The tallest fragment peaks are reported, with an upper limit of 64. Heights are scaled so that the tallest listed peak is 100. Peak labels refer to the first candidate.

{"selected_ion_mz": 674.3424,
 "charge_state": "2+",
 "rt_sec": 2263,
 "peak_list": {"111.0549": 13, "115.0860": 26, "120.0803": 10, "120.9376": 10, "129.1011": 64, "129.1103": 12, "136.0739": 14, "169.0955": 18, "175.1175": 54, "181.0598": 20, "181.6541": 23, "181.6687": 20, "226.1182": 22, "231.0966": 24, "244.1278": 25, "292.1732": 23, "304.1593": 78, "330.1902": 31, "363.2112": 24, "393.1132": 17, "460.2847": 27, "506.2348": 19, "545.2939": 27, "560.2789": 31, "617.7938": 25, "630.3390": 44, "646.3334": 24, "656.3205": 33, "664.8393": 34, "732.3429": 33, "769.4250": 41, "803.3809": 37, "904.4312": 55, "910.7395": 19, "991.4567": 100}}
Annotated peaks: [(175.1175, "y(1) +R"), (304.1593, "y(2) +E"), (732.3429, "y(6)"), (803.3809, "y(7) +A"), (904.4312, "y(8) +T"), (991.4567, "y(9) +S"), (560.2789, "y(10)++ +K"), (617.7938, "y(11)++ +D"), (545.2939, "b(5)"), (244.1278, "DK internal")]
Call: IDKSTAELADER [99%]
PTMs: none | Calculated monoisotopic mass: 1346.6678 Da | Matched intensity: 43% | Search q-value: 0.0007 | Source protein: Malate dehydrogenase (mdh, P9WK13) | Observed mass: 1346.670 Da

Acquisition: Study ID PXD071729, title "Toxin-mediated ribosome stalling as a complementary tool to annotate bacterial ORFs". Species sampled: Mycobacterium tuberculosis H37Rv. Digestion of the proteins employed trypsin. Analysis was carried out on Orbitrap Eclipse.